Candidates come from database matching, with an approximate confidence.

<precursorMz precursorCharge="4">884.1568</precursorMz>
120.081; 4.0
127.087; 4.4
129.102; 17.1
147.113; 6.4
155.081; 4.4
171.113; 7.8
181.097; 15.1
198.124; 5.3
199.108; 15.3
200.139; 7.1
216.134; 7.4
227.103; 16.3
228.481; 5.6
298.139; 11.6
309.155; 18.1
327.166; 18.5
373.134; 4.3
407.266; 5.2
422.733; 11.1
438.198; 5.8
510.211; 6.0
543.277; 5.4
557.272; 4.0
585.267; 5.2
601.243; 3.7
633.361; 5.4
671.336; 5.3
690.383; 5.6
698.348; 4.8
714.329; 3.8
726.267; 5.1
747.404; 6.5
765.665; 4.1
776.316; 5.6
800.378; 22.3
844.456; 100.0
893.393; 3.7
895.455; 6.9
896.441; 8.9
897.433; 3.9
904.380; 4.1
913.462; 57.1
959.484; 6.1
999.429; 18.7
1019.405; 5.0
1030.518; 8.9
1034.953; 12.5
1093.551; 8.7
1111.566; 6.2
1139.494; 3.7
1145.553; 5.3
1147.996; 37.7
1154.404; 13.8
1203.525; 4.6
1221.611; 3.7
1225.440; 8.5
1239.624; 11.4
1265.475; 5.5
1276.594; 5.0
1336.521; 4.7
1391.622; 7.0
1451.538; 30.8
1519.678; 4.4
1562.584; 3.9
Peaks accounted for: 147.113 = y1 | 407.266 = y3 | 633.361 = y5 | 690.383 = y6 | 747.404 = y7 | 844.456 = y8 | 422.733 = y8++ | 959.484 = y9 | 1030.518 = y10 | 1145.553 = y11 | 1276.594 = y12 | 1391.622 = y13 | 1519.678 = y14 | 893.393 = y16++ | 999.429 = y18++ | 1034.953 = y19++ | 1147.996 = y21++ | 765.665 = y21+++ | 200.139 = b2 | 543.277 = b5 | 671.336 = b6 | 800.378 = b7 | 913.462 = b8 | 1111.566 = b10 | 1239.624 = b11 | 129.102 = y1-H2O | 1139.494 = y21-NH3++ | 1203.525 = y22-NH3++ | 327.166 = b6-H2O++ | 895.455 = b8-H2O | 896.441 = b8-NH3 | 1093.551 = b10-H2O | 1221.611 = b11-H2O | 127.087 = int(PG-CO) | 155.081 = int(PG) | 171.113 = int(PT-CO) | 181.097 = int(PT-H2O) | 199.108 = int(PT) | 227.103 = int(PE) | 298.139 = int(PEA) | 309.155 = int(PGGP) | 373.134 = int(EDQ) | 438.198 = int(PGGPE) | 585.267 = int(PGGPEF) | 120.081 = imm(F)
Suggested sequence: AKVEDQELPTQPEAPDEHQDMDADPGGPEFLK (confidence 99%)
Elemental formula: C151H229N39O57S; Calculated monoisotopic mass: 3532.5940 Da; Matched intensity: 81%; Bond coverage: 22 of 31; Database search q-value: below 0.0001; From protein: FLYWCH-type zinc finger-containing protein 1 (FLYWCH1, Q4VC44); Species: Homo sapiens; Residues the ladder does not order: A1-K2, V3-D5, P9-T10, P12-E13, P15-D16, E17-H18, P28-E29, F30-L31

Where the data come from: Taxon: Homo sapiens. Conditions of this sample: strain: HEK-293T; material: nuclear extract; extract: mNeonGreen-Trap immunoprecipitation. Enzyme used for proteolysis: trypsin. Instrument: Orbitrap Exploris 480; fragmentation: HCD.